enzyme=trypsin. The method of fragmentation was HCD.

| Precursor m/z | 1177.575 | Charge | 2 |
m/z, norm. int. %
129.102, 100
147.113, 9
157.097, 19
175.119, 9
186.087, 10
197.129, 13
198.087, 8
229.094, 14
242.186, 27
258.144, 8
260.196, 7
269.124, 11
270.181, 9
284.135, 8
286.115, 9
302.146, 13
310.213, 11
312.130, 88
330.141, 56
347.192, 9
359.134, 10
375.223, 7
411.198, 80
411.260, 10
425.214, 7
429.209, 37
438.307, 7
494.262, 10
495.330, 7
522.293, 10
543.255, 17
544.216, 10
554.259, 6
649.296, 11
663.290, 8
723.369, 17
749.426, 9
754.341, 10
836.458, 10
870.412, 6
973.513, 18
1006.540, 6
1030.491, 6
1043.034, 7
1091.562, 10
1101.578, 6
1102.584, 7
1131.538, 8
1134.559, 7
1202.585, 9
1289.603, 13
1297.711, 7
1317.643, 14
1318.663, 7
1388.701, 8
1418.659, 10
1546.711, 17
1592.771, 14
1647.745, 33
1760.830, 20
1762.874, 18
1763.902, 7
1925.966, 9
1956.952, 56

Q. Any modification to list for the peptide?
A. Yes. Modification list: carbamylation on the N-terminus.

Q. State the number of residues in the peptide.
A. Its length is 21 residues.

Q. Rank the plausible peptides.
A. [Carbamyl]-ANTVYGLGFASEQHLTQFAEK, probability 99%

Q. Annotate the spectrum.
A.
mz,ion
147.11,y1 +K
347.19,y3 +AE
494.26,y4 +F
723.37,y6 +TQ
836.46,y7 +L
973.51,y8 +H
1101.58,y9 +Q
1317.64,y11 +SE
1592.77,y14 +GFA
1762.87,y16 +GL
1925.97,y17 +Y
229.09,b2 +[Carbamyl]-AN
330.14,b3 +T
429.21,b4 +V
649.30,b6 +YG
129.10,y1-H2O
258.14,y2-H2O
312.13,b3-H2O
411.20,b4-H2O
302.15,a3
1102.58,y9 13C

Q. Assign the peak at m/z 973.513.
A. Ion: y8. m/z: 973.513. Corresponds to the last 8 residues (HLTQFAEK), charge 1+.

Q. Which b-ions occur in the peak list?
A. b2, b3, b4 and b6.